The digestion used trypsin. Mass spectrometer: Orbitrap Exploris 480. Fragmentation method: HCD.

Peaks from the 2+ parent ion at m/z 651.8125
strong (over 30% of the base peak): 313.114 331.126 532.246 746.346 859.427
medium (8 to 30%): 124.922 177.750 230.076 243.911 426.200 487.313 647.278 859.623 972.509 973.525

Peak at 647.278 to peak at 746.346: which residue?
With a residue mass of 99.068, valine (V) matches the gap of 99.068.

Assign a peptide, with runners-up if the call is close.
DNTIIVDGQGDR
Certainty: 90%

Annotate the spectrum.
mz,ion
230.08,b2
313.11,b3-H2O
331.13,b3
426.20,b4-H2O
532.25,y5
647.28,y6
746.35,y7
859.43,y8
972.51,y9

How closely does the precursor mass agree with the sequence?
Computed m/z 651.8179, giving -8.2 ppm error.

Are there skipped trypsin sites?
No site was missed.

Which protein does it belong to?
Chaperonin GroEL (groL, A0A4P9CBZ7), residues 326 to 337.